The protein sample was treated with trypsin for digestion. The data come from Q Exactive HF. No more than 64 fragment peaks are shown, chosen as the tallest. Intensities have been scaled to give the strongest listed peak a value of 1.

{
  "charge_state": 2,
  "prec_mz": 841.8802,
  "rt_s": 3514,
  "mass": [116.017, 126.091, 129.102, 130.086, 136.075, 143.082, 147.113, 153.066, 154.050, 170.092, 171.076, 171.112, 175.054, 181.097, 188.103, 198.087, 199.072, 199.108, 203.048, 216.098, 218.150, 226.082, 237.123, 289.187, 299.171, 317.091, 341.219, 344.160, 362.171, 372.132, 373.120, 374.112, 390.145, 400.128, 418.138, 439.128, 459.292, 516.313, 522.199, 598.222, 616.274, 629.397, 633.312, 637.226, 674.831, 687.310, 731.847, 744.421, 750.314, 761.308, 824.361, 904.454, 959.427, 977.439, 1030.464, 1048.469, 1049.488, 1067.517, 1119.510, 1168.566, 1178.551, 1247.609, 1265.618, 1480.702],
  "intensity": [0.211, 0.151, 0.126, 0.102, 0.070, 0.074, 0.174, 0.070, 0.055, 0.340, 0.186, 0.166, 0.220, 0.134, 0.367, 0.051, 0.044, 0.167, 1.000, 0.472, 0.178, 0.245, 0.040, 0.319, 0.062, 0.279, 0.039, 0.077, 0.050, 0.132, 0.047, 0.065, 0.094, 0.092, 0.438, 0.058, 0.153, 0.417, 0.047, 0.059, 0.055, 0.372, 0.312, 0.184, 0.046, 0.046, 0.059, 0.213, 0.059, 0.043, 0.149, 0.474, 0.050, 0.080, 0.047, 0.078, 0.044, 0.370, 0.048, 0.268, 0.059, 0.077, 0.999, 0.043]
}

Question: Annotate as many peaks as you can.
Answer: 147.11 -> y1 +K, 218.15 -> y2 +A, 289.19 -> y3 +A, 459.29 -> y4 +K[+42.0106], 516.31 -> y5 +G, 629.40 -> y6 +L, 744.42 -> y7 +D, 904.45 -> y8 +C[+57.0215], 1067.52 -> y9 +Y, 1168.57 -> y10 +T, 1265.62 -> y11 +P, 633.31 -> y11^2, 1480.70 -> y13 +NT, 203.05 -> b1 +[+42.0106]-C[+57.0215], 317.09 -> b2 +N, 418.14 -> b3 +T, 129.10 -> y1-18, 130.09 -> y1-17, 1247.61 -> y11-18, 674.83 -> y12-18^2, 731.85 -> y13-18^2, 400.13 -> b3-18, 598.22 -> b5-18, 175.05 -> a1, 390.15 -> a3, 143.08 -> AA internal, 171.11 -> LG internal, 181.10 -> TP-18 internal, 188.10 -> NT-28 internal, 198.09 -> NT-18 internal, 199.11 -> TP internal, 216.10 -> NT internal, 299.17 -> GK[+42.0106]A internal, 341.22 -> LGK[+42.0106] internal, 344.16 -> PTY-18 internal, 362.17 -> PTY internal, 439.13 -> YC[+57.0215]D internal, 522.20 -> PTYC[+57.0215] internal, 637.23 -> PTYC[+57.0215]D internal, 750.31 -> PTYC[+57.0215]DL internal, 126.09 -> Imm-K(ac)-17, 136.08 -> Imm-Y

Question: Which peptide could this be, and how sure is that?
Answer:
1) [+42.0106]-C[+57.0215]NTPTYC[+57.0215]DLGK[+42.0106]AAK, probability 99%

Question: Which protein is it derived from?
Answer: Non-selective voltage-gated ion channel VDAC3 (VDAC3, Q9Y277), residues 2 to 15.